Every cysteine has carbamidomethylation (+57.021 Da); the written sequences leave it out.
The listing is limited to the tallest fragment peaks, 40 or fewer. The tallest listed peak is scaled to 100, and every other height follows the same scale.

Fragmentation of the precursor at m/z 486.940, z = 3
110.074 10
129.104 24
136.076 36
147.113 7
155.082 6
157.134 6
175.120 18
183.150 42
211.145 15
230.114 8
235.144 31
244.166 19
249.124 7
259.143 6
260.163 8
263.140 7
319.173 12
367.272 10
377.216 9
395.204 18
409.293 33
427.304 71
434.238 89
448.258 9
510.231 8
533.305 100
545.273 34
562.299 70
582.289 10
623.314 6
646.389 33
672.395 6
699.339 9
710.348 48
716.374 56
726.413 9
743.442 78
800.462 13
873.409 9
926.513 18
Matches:
1. KYGVNPGPIVGTTR (99%)
Molecular formula: C65H107N19O19 | Calculated monoisotopic mass: 1457.7991 Da | Backbone bonds with an ion: 9 of 13 | Organism: Homo sapiens | Precursor neutral mass: 1457.798 Da | Order not fixed by the main ion series: K1-V4
Marked peaks: [(136.076, "immonium Y"), (155.082, "int PG"), (175.120, "y1"), (183.150, "int PI-CO"), (211.145, "int PI"), (259.143, "y2-NH3"), (377.216, "y3"), (434.238, "y4"), (448.258, "b4"), (533.305, "y5"), (545.273, "b5-NH3"), (562.299, "b5"), (646.389, "y6"), (716.374, "b7"), (726.413, "y7-NH3"), (743.442, "y7"), (800.462, "y8"), (926.513, "b9")]

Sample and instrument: Sample species: Homo sapiens. Recorded for this sample: strain: HEK293T; material: cells; method: Q Exactive, data-dependent MS/MS. Note that fragmentation was by HCD.